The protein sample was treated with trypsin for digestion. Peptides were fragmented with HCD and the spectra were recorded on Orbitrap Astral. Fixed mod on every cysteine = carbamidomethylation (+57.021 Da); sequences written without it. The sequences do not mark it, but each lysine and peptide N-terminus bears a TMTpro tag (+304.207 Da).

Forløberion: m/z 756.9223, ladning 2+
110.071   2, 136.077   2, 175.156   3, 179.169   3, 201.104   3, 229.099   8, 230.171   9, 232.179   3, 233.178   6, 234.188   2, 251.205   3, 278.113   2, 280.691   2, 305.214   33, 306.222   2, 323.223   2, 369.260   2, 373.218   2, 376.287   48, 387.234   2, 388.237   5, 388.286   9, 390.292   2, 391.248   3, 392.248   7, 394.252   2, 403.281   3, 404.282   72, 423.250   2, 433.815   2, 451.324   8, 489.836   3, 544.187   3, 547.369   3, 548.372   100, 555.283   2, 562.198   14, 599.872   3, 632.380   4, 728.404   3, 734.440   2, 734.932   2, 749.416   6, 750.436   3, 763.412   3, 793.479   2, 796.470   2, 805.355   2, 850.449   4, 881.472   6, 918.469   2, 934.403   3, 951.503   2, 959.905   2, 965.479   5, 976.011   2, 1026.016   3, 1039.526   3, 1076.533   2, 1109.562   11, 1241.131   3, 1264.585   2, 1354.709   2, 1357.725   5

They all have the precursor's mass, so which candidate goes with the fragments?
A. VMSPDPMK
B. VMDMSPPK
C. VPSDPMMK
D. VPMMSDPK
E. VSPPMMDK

D, that is, VPMMSDPK. Looking at matched b and y ions, we get 4 for A, 6 for B, 4 for C, 11 for D and 4 for E.

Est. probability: 98%
Peaks accounted for:
m/z 201.10: internal-PM-CO
m/z 229.10: internal-PM
m/z 305.21: whole tag
m/z 376.29: a1
m/z 404.28: b1
m/z 451.32: y1
m/z 548.37: y2
m/z 555.28: y7++
m/z 562.20: internal-PMMSD
m/z 632.38: b3
m/z 750.44: y4
m/z 763.41: b4
m/z 850.45: b5
m/z 881.47: y5
m/z 965.48: b6
m/z 1109.56: y7